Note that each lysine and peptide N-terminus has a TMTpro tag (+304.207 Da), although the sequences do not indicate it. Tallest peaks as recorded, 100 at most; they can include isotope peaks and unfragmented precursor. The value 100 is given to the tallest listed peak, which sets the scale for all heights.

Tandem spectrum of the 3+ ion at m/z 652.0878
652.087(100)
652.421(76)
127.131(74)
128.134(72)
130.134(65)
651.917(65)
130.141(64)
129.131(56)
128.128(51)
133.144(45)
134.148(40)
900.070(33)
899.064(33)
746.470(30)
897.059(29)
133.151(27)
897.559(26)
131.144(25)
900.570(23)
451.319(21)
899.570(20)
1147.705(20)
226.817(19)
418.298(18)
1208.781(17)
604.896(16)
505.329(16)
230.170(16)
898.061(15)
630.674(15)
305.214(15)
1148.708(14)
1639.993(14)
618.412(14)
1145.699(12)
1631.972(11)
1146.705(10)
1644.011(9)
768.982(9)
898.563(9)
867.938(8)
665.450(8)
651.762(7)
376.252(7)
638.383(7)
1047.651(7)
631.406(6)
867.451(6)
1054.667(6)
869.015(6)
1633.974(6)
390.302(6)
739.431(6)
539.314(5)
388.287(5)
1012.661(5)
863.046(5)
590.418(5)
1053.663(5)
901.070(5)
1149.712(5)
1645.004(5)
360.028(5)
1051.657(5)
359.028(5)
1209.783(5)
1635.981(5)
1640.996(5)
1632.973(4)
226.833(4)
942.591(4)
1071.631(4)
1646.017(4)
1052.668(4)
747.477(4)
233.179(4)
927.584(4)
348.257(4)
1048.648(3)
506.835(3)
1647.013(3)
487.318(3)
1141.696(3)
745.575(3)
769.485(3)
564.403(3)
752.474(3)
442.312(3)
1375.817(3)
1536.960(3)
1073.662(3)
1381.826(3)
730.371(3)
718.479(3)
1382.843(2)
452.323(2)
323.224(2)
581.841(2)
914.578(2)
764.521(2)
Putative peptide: LSIQPVEKK
Confidence: near certain, 99%
PTMs: only the fixed ones
Monoisotopic mass: 1953.2444 Da
Error: -1.5 ppm
Explained intensity: 60%
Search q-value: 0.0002
Protein: EVE domain-containing protein (Bd1315, Q6MNE3)
Residues: 133-141
Protein's organism: Bdellovibrio bacteriovorus
Precursor neutral mass: 1953.242 Da
Order taken from the database: P5-V6
Fragment ions: y1 = 451.319, y2++ = 442.312, y3 = 1012.661, y3++ = 506.835, y5 = 1208.781, y5++ = 604.896, y8 = 1536.960, y8++ = 768.982, b1 = 418.298, b2 = 505.329, b3 = 618.412, b4 = 746.470, b6 = 942.591, b7 = 1071.631, b8++ = 752.474, b2-H2O = 487.318, a1 = 390.302, a3 = 590.418, a4 = 718.479, precursor+++ = 652.087, whole tag = 305.214, reporter = 127.131, reporter = 128.128, reporter = 128.134, reporter = 129.131, reporter = 130.134, reporter = 130.141, reporter = 131.144, reporter = 133.144, reporter = 133.151, reporter = 134.148, y1 iso1 = 452.323, precursor+++ iso1 = 652.421, b4 iso1 = 747.477, y8++ iso1 = 769.485, y5 iso1 = 1209.783

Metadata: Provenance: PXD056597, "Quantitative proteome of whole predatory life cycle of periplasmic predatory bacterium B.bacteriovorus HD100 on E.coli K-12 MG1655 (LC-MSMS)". The sample originates from Bdellovibrio bacteriovorus HD100. Enzyme used for proteolysis: trypsin. Data acquired on Orbitrap Fusion Lumos.